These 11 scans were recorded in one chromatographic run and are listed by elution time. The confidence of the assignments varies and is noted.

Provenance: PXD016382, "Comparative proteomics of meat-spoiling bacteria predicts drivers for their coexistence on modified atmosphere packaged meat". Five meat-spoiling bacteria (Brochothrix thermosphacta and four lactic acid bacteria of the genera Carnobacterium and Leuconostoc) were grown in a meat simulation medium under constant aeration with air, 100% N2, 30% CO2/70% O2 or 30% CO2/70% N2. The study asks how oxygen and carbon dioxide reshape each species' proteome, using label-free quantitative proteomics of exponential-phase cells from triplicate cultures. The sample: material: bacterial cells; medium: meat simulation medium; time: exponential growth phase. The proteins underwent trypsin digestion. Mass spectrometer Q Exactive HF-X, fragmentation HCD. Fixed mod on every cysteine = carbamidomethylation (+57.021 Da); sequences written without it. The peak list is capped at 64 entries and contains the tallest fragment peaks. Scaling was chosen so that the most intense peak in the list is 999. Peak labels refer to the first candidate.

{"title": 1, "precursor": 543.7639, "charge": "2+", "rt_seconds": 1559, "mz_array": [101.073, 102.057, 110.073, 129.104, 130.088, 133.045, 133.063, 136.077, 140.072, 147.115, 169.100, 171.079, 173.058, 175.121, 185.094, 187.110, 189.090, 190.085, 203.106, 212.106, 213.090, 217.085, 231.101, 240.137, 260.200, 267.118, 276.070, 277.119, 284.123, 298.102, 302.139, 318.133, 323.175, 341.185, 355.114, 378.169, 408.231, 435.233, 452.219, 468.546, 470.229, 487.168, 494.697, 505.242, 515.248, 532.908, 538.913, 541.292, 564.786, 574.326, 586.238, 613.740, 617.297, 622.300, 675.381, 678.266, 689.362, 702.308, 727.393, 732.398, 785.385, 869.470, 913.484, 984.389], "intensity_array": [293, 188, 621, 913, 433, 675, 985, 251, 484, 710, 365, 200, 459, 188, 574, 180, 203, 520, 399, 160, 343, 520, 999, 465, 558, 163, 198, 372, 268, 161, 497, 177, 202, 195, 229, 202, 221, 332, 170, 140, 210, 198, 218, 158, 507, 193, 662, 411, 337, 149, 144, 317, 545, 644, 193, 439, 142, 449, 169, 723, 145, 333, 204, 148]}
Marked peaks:
y1: 133.063
y2: 190.085
y3: 277.119
y4: 378.169
y7: 617.297
y9: 785.385
b2: 231.101
b3: 302.139
b5: 470.229
y2-NH3: 173.058
b2-H2O: 213.090
b5-H2O: 452.219
a2: 203.106
int(APA): 240.137
int(PAAT): 341.185
int(PAPAA): 408.231
immonium E: 102.057
Ranked matches:
* TEAPAPAATSGN [0.99]
Formula: C44H71N13O19 | Bonds covered: 7 of 11

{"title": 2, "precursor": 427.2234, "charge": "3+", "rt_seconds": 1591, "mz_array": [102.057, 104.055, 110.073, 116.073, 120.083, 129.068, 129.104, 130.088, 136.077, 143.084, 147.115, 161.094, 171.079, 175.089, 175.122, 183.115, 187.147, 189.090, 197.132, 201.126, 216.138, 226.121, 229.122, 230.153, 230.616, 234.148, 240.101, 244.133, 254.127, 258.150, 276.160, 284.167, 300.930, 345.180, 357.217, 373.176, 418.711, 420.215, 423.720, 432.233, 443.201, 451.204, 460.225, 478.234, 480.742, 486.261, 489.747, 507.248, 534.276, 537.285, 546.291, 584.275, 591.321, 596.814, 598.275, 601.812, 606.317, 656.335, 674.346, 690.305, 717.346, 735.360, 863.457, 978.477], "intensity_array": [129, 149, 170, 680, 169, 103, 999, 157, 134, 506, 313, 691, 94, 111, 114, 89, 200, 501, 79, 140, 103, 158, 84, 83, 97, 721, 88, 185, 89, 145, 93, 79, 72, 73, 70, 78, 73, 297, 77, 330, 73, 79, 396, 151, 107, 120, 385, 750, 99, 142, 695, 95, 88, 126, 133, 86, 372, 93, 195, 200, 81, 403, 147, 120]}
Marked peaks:
y1: 147.115
y2: 234.148
y4: 420.215
y5: 507.248
y5 2+: 254.127
y6: 606.317
y7: 735.360
y8: 863.457
y8 2+: 432.233
y9 2+: 489.747
y10 2+: 546.291
y11 2+: 596.814
b2: 189.090
b6: 674.346
y1-H2O: 129.104
y1-NH3: 130.088
y2-H2O: 216.138
y3-H2O: 345.180
y7-H2O: 717.346
y8-NH3 2+: 423.720
y9-H2O 2+: 480.742
y10-H2O 2+: 537.285
b2-H2O: 171.079
b3-H2O: 284.167
b6-H2O: 656.335
a2: 161.094
int(LD-CO): 201.126
int(LD): 229.122
int(KE-CO): 230.153
int(DK): 244.133
int(KE): 258.150
int(LDK): 357.217
int(DKE): 373.176
int(LDKE): 486.261
immonium E: 102.057
Ranked matches:
* STLDKEVSGESK [0.99]
Formula: C52H90N14O23 | Bonds covered: 10 of 11

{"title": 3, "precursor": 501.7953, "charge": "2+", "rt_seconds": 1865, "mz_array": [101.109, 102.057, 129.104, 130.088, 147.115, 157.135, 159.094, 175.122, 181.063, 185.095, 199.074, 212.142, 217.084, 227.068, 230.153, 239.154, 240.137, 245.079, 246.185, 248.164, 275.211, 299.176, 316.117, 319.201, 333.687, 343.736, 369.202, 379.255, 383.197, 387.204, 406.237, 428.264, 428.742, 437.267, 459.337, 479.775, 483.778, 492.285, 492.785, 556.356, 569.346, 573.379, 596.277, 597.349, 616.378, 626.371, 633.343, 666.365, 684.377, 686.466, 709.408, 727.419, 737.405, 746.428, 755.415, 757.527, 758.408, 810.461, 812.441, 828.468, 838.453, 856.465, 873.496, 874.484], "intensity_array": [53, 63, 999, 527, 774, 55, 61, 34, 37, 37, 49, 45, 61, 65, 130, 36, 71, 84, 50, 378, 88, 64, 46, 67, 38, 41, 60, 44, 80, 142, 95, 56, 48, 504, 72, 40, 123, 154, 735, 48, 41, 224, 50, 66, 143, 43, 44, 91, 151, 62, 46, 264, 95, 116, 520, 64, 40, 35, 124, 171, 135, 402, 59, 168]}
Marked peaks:
y1: 147.115
y2: 275.211
y4: 459.337
y5: 573.379
y6: 686.466
y6 2+: 343.736
y7 2+: 379.255
b2: 245.079
b3: 316.117
y1-H2O: 129.104
y1-NH3: 130.088
y5-NH3: 556.356
b2-H2O: 227.068
b6-H2O: 596.277
a1: 102.057
a2: 217.084
precursor-H2O 2+: 492.285
int(AIN): 299.176
immonium K: 101.109
precursor-H2O 2+ 13C: 492.785
Ranked matches:
* EDAINALKK selected as M+1 [0.99]
Formula: C43H76N12O15 | Bonds covered: 6 of 8

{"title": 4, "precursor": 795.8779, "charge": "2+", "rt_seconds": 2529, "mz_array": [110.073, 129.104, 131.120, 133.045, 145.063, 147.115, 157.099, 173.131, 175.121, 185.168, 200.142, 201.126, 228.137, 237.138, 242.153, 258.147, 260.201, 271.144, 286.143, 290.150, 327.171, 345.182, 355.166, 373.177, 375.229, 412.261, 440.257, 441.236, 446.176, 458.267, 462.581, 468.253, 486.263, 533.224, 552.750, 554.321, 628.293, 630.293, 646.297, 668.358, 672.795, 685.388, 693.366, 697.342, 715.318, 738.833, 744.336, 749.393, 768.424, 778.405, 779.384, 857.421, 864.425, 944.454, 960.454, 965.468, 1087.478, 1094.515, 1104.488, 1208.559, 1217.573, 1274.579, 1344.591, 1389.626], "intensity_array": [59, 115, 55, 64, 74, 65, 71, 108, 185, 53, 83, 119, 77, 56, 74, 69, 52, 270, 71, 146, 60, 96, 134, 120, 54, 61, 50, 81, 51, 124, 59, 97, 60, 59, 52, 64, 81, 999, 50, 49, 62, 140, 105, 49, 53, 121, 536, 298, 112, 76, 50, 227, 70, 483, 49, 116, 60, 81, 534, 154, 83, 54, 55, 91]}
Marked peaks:
y1: 175.121
y2: 290.150
y5: 630.293
y6: 744.336
y7: 857.421
y8: 944.454
y9: 1104.488
y9 2+: 552.750
y10: 1217.573
y12: 1389.626
y13 2+: 738.833
b2: 201.126
b4: 373.177
b5: 486.263
b6: 646.297
b9: 960.454
b4-H2O: 355.166
b5-H2O: 468.253
b7-H2O: 715.318
a2: 173.131
a4: 345.182
a5: 458.267
int(LN-CO): 200.142
int(LN): 228.137
int(N[Deamidated]GL): 286.143
int(N[Deamidated]GLC): 446.176
immonium C(cam): 133.045
Ranked matches:
* LSN[Deamidated]GLCSLNPNEDR selected as M+1 [0.90]
Formula: C63H104N20O26S | Bonds covered: 10 of 13

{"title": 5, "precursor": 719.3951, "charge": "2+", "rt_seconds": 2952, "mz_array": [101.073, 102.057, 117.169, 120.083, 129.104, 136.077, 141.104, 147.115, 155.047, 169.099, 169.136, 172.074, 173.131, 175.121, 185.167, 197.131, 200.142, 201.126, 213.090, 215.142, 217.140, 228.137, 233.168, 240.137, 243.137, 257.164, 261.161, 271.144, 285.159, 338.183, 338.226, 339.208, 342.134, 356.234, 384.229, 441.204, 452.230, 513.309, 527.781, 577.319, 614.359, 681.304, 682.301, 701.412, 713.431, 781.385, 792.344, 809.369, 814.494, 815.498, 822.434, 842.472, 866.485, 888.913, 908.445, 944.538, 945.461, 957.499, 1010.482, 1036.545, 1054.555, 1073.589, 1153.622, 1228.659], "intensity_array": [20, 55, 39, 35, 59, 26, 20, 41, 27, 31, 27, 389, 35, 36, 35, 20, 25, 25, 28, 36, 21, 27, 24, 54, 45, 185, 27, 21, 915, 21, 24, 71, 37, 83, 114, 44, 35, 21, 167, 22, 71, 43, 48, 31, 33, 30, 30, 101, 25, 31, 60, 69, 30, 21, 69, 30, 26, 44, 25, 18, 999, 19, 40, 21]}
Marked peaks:
y1: 147.115
y5: 513.309
y6: 614.359
y7: 713.431
y8: 842.472
y9: 957.499
y10: 1054.555
y10 2+: 527.781
y11: 1153.622
y11 2+: 577.319
b2: 172.074
b3: 285.159
b4: 384.229
y1-H2O: 129.104
y10-H2O: 1036.545
b2-NH3: 155.047
b9-NH3: 908.445
a3: 257.164
a4: 356.234
int(VP-CO): 169.136
int(VT-CO): 173.131
int(VP): 197.131
int(NL-CO): 200.142
int(VT): 201.126
int(PD): 213.090
int(NL): 228.137
int(PDE): 342.134
int(VPDE): 441.204
immonium E: 102.057
Ranked matches:
* GNLVPDEVTN[Ammonia-loss]GIVK [0.70]

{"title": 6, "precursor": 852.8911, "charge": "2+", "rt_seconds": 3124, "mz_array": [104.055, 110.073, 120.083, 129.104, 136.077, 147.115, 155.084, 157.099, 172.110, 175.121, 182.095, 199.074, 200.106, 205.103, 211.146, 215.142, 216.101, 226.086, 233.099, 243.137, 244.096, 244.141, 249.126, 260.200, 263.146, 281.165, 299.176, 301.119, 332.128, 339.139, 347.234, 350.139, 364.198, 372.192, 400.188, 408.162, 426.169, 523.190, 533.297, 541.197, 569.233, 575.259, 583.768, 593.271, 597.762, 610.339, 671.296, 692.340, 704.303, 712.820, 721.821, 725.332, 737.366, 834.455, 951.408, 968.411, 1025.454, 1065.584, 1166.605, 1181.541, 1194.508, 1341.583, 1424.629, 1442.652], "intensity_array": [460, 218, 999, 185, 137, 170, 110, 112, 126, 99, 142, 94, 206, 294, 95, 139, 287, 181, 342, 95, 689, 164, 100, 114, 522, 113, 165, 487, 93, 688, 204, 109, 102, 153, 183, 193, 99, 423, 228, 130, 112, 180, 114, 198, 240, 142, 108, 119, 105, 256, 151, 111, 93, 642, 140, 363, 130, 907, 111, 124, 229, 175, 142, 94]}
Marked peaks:
y2: 263.146
y3: 364.198
y6: 737.366
b2: 244.096
b3: 301.119
b4: 400.188
b9: 968.411
b11: 1194.508
b11 2+: 597.762
b12: 1341.583
b12 2+: 671.296
b13: 1442.652
b13 2+: 721.821
b2-H2O: 226.086
b13-H2O: 1424.629
b13-H2O 2+: 712.820
a2: 216.101
a4: 372.192
int(GV-CO): 129.104
int(GV): 157.099
int(TM-CO): 205.103
int(TM): 233.099
int(FT): 249.126
immonium M: 104.055
immonium H: 110.073
immonium F: 120.083
Ranked matches:
* NEGVDTTHNPEFTML [0.99]
Formula: C72H109N19O27S | Bonds covered: 7 of 14

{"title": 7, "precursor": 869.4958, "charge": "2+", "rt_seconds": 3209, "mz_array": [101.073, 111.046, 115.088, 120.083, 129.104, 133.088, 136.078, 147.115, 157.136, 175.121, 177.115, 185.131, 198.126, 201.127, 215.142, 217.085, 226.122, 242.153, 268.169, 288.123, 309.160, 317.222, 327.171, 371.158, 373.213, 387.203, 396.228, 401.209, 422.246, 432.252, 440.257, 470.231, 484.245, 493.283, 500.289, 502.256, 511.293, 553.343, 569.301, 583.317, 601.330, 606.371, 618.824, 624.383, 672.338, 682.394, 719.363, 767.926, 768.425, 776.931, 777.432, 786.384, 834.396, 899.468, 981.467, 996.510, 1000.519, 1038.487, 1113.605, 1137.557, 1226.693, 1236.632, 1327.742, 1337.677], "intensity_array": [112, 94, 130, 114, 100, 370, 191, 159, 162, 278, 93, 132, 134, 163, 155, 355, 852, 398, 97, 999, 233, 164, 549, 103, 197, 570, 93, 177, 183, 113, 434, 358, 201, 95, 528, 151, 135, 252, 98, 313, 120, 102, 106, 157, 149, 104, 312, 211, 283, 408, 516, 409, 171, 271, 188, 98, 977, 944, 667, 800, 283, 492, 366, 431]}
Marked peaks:
y1: 175.121
y3: 387.203
y4: 500.289
y6: 672.338
y7: 786.384
y8: 899.468
y9: 1000.519
y10: 1113.605
y11: 1226.693
y12: 1327.742
y14 2+: 776.931
b2: 185.131
b5: 511.293
b6: 624.383
y14-H2O 2+: 767.926
b5-H2O: 493.283
b6-H2O: 606.371
a2: 157.136
int(PQT-H2O): 309.160
int(PQT): 327.171
int(PQTL): 440.257
int(PQTLI): 553.343
immonium Q: 101.073
y14-H2O 2+ 13C: 768.425
y14 2+ 13C: 777.432
Ranked matches:
* IAPQTLITINGDIPDR selected as M+1 [0.99]
Formula: C76H129N21O25 | Bonds covered: 11 of 15

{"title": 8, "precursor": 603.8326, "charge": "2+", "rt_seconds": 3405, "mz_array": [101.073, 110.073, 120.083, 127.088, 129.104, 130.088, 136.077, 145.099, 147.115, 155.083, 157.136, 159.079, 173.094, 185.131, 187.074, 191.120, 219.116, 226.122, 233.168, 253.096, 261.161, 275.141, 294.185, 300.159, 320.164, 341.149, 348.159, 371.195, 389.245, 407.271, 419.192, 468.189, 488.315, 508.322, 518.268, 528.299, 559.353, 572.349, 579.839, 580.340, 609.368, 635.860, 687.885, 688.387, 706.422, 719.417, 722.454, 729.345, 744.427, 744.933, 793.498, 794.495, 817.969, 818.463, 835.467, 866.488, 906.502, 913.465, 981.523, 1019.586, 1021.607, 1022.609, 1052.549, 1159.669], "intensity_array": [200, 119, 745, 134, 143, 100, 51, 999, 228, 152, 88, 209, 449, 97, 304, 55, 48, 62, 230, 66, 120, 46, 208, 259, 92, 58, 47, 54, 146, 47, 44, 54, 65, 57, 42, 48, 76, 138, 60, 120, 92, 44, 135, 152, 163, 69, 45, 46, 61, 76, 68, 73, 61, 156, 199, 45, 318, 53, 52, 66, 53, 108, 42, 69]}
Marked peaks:
y1: 147.115
y3: 389.245
y4: 488.315
y5: 559.353
y6: 706.422
y7: 835.467
y8: 906.502
y9: 1019.586
b2: 187.074
b3: 300.159
b4: 371.195
y1-H2O: 129.104
y1-NH3: 130.088
a2: 159.079
int(AEF): 348.159
immonium F: 120.083
Ranked matches:
* DALAEFAVLEK selected as M+1 [0.99]
Formula: C55H88N12O18 | Bonds covered: 8 of 10

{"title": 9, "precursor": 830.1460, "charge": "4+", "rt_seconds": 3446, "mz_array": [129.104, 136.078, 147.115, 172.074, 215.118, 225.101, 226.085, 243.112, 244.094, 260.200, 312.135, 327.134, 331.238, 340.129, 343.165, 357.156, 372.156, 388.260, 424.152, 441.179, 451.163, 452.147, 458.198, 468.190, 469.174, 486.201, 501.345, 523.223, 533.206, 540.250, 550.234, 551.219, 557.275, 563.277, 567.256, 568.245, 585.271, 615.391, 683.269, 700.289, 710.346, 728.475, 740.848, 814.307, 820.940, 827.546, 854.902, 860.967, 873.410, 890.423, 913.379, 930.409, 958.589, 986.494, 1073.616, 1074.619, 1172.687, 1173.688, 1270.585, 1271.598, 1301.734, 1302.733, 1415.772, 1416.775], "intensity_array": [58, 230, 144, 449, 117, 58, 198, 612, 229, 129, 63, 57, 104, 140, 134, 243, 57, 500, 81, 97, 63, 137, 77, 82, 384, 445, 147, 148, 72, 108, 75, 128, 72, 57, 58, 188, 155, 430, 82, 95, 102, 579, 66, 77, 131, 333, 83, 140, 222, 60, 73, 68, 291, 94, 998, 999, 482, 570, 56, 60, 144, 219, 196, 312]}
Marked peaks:
y1: 147.115
y5: 563.277
y6: 710.346
y7: 873.410
y8: 986.494
b13 2+: 740.848
b15 2+: 854.902
b16 2+: 890.423
y1-H2O: 129.104
immonium Y: 136.078
Ranked matches:
* TEIYSHEHTGDPLLDACLNYIYFADTEK selected as M+2 [0.80]
* TEIYSHEHTGDPLLDACLN[Deamidated]YIYFADTEK selected as M+1 [0.10]

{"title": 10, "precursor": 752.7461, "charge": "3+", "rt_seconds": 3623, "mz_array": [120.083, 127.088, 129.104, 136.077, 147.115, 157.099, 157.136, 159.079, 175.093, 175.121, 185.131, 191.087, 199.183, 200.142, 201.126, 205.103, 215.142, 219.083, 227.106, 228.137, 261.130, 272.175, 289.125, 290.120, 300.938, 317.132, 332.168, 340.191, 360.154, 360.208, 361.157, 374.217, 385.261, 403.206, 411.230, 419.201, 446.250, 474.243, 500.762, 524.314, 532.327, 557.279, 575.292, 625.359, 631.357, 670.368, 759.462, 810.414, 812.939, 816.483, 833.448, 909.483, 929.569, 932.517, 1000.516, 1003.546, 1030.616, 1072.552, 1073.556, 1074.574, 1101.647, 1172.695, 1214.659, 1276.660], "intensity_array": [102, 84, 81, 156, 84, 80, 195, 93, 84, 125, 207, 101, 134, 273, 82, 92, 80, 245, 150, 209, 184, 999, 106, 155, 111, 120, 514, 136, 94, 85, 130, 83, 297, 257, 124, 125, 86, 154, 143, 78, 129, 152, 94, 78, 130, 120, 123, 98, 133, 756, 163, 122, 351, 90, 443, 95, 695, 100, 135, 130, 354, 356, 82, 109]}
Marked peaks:
y1: 147.115
y8: 1000.516
y8 2+: 500.762
y10: 1214.659
y14 2+: 812.939
b2: 159.079
b4: 419.201
b6: 631.357
y1-H2O: 129.104
immonium F: 120.083
Ranked matches:
* SALM[Oxidation]LVPEIALTPQMVNHFK selected as M+1 [0.75]

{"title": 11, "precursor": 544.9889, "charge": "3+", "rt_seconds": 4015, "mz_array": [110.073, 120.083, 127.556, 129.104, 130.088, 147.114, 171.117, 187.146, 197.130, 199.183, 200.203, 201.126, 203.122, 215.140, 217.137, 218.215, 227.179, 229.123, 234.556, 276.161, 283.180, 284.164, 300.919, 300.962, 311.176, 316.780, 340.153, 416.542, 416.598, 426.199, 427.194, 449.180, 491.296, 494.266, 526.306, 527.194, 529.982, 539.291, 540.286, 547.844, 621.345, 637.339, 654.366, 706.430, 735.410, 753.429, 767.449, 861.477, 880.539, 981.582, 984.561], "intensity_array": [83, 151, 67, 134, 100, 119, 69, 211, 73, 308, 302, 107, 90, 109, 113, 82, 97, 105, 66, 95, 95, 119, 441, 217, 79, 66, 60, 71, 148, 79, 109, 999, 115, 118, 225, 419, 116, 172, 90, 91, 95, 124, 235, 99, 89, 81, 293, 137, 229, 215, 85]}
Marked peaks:
y1: 147.114
y2: 276.161
y4: 526.306
y5: 654.366
y6: 767.449
y7: 880.539
y8: 981.582
y8 2+: 491.296
y9 2+: 547.844
b4: 426.199
b5: 539.291
b7: 753.429
y1-H2O: 129.104
y1-NH3: 130.088
y5-NH3: 637.339
b3-H2O: 311.176
b7-H2O: 735.410
immonium H: 110.073
Ranked matches:
* NTLD[Dehydrated]ILTLLQHLEK [0.50]
* NT[Dehydrated]LDILTLLQHLEK [0.35]